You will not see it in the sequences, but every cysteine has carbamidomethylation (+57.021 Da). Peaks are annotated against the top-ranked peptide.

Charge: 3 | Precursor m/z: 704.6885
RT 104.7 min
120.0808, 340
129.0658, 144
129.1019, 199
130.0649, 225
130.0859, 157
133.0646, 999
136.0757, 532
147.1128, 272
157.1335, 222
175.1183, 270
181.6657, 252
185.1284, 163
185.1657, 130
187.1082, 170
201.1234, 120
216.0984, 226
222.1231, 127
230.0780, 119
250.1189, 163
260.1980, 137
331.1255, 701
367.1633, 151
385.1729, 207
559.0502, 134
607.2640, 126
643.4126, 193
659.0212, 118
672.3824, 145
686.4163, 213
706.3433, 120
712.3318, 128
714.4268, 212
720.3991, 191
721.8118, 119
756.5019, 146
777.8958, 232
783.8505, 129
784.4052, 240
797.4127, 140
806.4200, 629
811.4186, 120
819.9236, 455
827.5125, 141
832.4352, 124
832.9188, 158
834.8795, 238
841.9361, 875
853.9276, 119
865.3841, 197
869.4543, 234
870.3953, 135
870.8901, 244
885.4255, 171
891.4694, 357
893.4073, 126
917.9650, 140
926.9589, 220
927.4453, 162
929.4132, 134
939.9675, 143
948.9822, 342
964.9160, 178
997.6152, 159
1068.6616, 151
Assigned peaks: 841.9361 (y17++); 331.1255 (b3); 806.4200 (y16++); 891.4694 (y18++); 948.9822 (y19++); 147.1128 (y1); 216.0984 (b2); 129.1019 (y1-H2O); 643.4126 (y6); 130.0859 (y1-NH3); 756.5019 (y7); 939.9675 (y19-H2O++); 797.4127 (y16-H2O++); 260.1980 (y2)
Leading candidate: TNDVAGDGTTTATILAQALIK, carrying a calcium ion in place of two protons (+37.947 Da) at an undetermined site
Chance of being right: 40%
Not ruled out: none of these (60%)

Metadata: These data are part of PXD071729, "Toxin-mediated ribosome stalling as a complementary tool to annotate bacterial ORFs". The sample is from Mycobacterium tuberculosis H37Rv. Proteins were cut into peptides with trypsin. Note that the instrument was Orbitrap Eclipse.